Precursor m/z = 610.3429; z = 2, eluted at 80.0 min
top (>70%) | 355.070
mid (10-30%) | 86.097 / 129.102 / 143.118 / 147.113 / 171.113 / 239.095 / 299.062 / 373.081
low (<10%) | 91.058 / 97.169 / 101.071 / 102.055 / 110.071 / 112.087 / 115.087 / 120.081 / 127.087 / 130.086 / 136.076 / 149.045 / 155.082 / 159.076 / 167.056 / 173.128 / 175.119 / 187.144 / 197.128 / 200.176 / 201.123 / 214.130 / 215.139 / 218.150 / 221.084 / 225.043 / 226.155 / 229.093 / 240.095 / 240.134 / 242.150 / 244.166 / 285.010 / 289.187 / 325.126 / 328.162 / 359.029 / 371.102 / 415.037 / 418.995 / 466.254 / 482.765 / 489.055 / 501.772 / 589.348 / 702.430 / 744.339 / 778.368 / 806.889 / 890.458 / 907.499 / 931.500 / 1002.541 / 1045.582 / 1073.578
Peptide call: GRVYLLNDAAK (confidence 99%)
Chemical formula: C54H90N16O16
Bonds covered: 6 of 10
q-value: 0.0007
Protein match: Nucleosome-remodeling factor subunit NURF301 (E(bx), Q9W0T1)
Position in protein: 1222-1232
Species: Drosophila melanogaster
Observed mass: 1218.671 Da
What each peak is:
86.10,imm. L/I
112.09,imm. R-NH3
129.10,y1-H2O+
130.09,y1-NH3+
136.08,imm. Y
147.11,y1+
201.12,y2-NH3+
214.13,b2+
218.15,y2+
289.19,y3+
466.25,b8++
501.77,b9++
589.35,b5+
702.43,b6+
890.46,y8-NH3+
931.50,b8+
1002.54,b9+
1045.58,a10+
1073.58,b10+

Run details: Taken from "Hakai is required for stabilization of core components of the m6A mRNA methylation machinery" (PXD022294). Sampled organism(s): Drosophila melanogaster. Proteins were cut into peptides with trypsin. Spectra from Q Exactive Plus, fragmentation method HCD.